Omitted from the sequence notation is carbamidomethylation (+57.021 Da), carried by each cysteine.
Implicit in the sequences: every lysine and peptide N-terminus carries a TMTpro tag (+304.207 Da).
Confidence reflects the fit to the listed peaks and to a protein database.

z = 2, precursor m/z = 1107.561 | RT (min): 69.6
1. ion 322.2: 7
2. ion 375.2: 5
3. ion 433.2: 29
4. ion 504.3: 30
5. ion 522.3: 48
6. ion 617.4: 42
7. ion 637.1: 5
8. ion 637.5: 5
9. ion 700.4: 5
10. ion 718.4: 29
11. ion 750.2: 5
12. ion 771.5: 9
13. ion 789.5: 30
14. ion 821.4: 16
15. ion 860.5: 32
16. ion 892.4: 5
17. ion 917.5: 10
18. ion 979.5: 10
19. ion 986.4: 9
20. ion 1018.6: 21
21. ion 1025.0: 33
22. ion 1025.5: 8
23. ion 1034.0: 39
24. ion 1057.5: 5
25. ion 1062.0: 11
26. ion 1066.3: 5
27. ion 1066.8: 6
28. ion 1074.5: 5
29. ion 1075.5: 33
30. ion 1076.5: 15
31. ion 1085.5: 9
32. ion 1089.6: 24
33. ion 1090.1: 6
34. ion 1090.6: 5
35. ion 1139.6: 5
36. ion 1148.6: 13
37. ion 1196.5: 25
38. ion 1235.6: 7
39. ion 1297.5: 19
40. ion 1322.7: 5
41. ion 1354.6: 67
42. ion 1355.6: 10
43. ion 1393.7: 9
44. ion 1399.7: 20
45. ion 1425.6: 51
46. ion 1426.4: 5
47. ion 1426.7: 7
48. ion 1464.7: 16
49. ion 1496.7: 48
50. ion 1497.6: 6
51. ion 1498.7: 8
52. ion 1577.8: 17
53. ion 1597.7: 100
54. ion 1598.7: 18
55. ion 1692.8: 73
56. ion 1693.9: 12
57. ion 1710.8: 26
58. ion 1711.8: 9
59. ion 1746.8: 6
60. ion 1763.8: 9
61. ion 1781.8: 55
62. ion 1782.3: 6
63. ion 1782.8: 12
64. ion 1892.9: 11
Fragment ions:
y_2 +RF: 322.2
y_4 +AE: 522.3
y_5 +D: 637.1
y_6 +L: 750.2
y_7 +A: 821.4
y_8 +A: 892.4
y_9 +S: 979.5
y_10 +C: 1139.6
y_11 +G: 1196.5
y_12 +T: 1297.5
y_13 +G: 1354.6
y_14 +A: 1425.6
y_15 +A: 1496.7
y_16 +T: 1597.7
y_17 +I: 1710.8
y_18 +A: 1781.8
b_1 +Q: 433.2
b_2 +A: 504.3
b_3 +I: 617.4
b_4 +T: 718.4
b_5 +A: 789.5
b_6 +A: 860.5
b_7 +G: 917.5
b_8 +T: 1018.6
b_9 +G: 1075.5
b_10 +C: 1235.6
b_11 +S: 1322.7
b_12 +A: 1393.7
b_13 +A: 1464.7
b_14 +L: 1577.8
b_15 +D: 1692.8
b_17 +AE: 1892.9
b_18++ +R: 1025.0
b_4-H2O: 700.4
b_5-H2O: 771.5
b_9-H2O: 1057.5
b_16-NH3: 1746.8
b_16 or y_18-H2O: 1763.8
b_9 isotope: 1076.5
y_13 isotope: 1355.6
y_14 isotope: 1426.4
y_15 isotope: 1497.6
y_16 isotope: 1598.7
b_15 isotope: 1693.9
y_17 isotope: 1711.8
Rank 1: QAITAAGTGCSAALDAERF - 99%
Share of listed intensity explained: 83% | Bond coverage: 17 of 18 | Neutral mass: 2213.107 Da | Peptide ends: one end was not made by the enzyme | Residues whose order the peaks leave open: A16-E17

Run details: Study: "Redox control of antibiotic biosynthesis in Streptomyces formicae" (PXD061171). The origin of the sample is Streptomyces formicae. Sample details: material: whole-cell biomass; medium: SFM agar; time: 5 days growth. Proteolysis: trypsin. MS/MS on Orbitrap Eclipse, fragmentation by CID. Fragment masses are of low resolution, good to about 0.5 m/z.